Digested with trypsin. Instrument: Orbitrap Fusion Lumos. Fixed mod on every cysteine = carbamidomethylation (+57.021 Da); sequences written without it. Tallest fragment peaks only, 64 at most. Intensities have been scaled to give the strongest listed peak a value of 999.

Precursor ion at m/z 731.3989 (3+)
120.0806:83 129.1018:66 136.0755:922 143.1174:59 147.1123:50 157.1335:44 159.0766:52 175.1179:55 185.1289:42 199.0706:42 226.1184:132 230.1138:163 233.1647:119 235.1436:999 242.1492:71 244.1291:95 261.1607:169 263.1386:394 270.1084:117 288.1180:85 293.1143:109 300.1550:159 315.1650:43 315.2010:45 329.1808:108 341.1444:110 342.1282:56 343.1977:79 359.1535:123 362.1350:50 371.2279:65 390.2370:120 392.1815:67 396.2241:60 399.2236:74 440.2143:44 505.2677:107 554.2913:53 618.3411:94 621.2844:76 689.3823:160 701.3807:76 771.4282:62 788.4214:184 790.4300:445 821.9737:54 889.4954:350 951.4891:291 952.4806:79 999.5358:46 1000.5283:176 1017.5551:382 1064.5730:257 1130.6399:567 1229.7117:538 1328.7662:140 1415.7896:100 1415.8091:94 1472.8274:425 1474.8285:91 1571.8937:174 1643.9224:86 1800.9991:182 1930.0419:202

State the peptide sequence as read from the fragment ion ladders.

From precursor m/z 731.3989 and charge 3+, the neutral mass comes to 2191.175 Da.

y-ion ladder, read starting at the C-terminus, from H2O plus a proton (19.018):
y1 147.1123: +128.0945 = K
y3 390.2370: +243.1247 = a gap that may be D + K, or R + S (this step gives no order)
y4 505.2677: +115.0307 = D
y5 618.3411: +113.0734 = L/I
y6 689.3823: +71.0412 = A
y7 790.4300: +101.0477 = T
y8 889.4954: +99.0654 = V
y9 1017.5551: +128.0597 = Q
y10 1130.6399: +113.0848 = L/I
y11 1229.7117: +99.0718 = V
y12 1328.7662: +99.0545 = V
y13 1415.8091: +87.0429 = S
y14 1472.8274: +57.0183 = G
y15 1571.8937: +99.0663 = V
y(n) 1800.9991: +229.1054 = a gap that may be Q + T (this step gives no order)
y(n) 1930.0419: +129.0428 = E
Between the last y ion and the whole peptide (MH+): 262.14 = a gap that may be V + Y (this step gives no order)

b series, read from the N-terminus, starting from a proton (1.007):
b2 263.1386: +262.1313 = a gap that may be V + Y (this step gives no order)
b3 392.1815: +129.0429 = E
b(n) 621.2844: +229.1029 = a gap that may be Q + T (this step gives no order)

Putting the steps together: [gap 262.1313]E[gap 229.1029]VGSVVLQVTALD[gap 243.1247]K. This is not a full sequence. L stands for leucine or isoleucine, which have the same mass.

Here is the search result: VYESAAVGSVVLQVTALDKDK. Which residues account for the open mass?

262.1313: VY, 262.132 by calculation
229.1029: SAA, 229.106 by calculation
243.1247: KD, 243.122 by calculation
Calculated mass 2191.174 Da; observed 2191.175 Da.

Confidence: very high, 99%
Assigned peaks: y1-H2O (129.10), imm(Y) (136.08), y1 (147.11), AL-CO internal (157.13), SA internal (159.08), AL internal (185.13), SAA internal (230.11), a2 (235.14), LQ internal (242.15), y2-H2O (244.13), b2 (263.14), ESA-H2O internal (270.11), ESA internal (288.12), YE internal (293.11), ALD internal (300.16), AVGS internal (315.17), QVT internal (329.18), VGSV internal (343.20), DKD internal (359.15), y3 (390.24), b3 (392.18), y4 (505.27), y5 (618.34), b6 (621.28), y6 (689.38), y7 (790.43), y16^2 (821.97), y8 (889.50), y9-H2O (999.54), y9-NH3 (1000.53), y9 (1017.56), y10 (1130.64), y11 (1229.71), y12 (1328.77), y13 (1415.81), y14 (1472.83), y15 (1571.89), y18 (1801.00), y19 (1930.04)